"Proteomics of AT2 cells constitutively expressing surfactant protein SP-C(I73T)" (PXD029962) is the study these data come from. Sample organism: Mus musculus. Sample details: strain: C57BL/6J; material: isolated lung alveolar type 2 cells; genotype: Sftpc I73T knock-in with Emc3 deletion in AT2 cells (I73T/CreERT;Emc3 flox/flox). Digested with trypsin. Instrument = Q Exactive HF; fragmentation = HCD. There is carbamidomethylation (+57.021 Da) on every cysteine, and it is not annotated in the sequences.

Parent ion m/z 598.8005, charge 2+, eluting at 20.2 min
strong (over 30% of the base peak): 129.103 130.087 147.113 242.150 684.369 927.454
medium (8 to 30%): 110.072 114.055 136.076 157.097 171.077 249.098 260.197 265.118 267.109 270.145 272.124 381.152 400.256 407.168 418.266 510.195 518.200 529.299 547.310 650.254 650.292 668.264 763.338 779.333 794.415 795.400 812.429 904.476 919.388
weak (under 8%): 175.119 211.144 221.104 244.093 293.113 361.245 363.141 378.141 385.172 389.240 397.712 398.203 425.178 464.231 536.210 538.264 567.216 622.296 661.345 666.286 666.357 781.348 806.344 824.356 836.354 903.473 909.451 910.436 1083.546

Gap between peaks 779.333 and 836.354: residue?
gap=57.021; residue=glycine (G); residue mass=57.021

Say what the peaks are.
147.11  y1 +K
260.20  y2 +I
361.25  y3 +T
418.27  y4 +G
547.31  y5 +E
684.37  y6 +H
812.43  y7 +Q
927.45  y8 +D
464.23  y8^2
1083.55  y10 +GV
114.06  b1 +[Acetyl]-A
171.08  b2 +G
270.15  b3 +V
385.17  b4 +D
650.29  b6 +QH
779.33  b7 +E
836.35  b8 +G
129.10  y1-18
130.09  y1-17
400.26  y4-18
529.30  y5-18
666.36  y6-18
794.42  y7-18
795.40  y7-17
397.71  y7-18^2
398.20  y7-17^2
909.45  y8-18
910.44  y8-17
919.39  b9-18
242.15  a3
622.30  a6
157.10  int. GV
244.09  int. DQ
249.10  int. HE-18
267.11  int. HE
272.12  int. GVD
381.15  int. DQH
425.18  int. HEGT
510.20  int. DQHE
110.07  imm(H)

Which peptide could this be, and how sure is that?
[Acetyl]-AGVDQHEGTIK (very high)